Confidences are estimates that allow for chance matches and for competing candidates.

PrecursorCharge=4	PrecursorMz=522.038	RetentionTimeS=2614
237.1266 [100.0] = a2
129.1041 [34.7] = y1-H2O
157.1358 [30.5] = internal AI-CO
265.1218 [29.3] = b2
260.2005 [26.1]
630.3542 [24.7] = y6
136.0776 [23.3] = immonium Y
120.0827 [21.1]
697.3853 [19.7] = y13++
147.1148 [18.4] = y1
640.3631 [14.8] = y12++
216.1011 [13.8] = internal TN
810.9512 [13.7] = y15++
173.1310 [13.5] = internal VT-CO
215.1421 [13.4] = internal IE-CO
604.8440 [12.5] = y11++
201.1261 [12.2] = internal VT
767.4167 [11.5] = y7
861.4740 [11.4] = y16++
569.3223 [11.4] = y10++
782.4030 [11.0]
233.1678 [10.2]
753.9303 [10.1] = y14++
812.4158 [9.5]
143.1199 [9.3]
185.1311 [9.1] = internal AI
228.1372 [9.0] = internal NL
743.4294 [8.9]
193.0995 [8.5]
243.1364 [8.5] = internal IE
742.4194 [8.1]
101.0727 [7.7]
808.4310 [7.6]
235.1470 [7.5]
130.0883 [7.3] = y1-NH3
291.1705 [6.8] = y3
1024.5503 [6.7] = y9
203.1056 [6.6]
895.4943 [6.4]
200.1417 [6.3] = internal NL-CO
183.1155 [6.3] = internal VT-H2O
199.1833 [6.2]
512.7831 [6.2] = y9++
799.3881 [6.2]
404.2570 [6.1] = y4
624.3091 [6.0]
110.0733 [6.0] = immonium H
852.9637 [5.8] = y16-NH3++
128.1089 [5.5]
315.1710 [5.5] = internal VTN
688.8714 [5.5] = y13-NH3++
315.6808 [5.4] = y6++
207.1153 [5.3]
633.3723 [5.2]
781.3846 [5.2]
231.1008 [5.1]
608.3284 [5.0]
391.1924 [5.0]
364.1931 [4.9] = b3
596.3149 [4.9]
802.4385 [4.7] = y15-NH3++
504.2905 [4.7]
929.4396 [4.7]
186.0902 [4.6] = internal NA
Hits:
1) TYVTNLNAAIEKHPELGSK (99%)
PTMs: none
Calculated mass: 2084.0902 Da
Bonds covered: 14 of 18
Stretches of unproven order: T1-Y2, E11-K12, P14-E15, G17-S18

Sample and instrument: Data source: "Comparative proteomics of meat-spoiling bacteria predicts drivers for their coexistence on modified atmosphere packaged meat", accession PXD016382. The proteins were cleaved with trypsin. Recorded with HCD fragmentation (instrument: Q Exactive HF-X).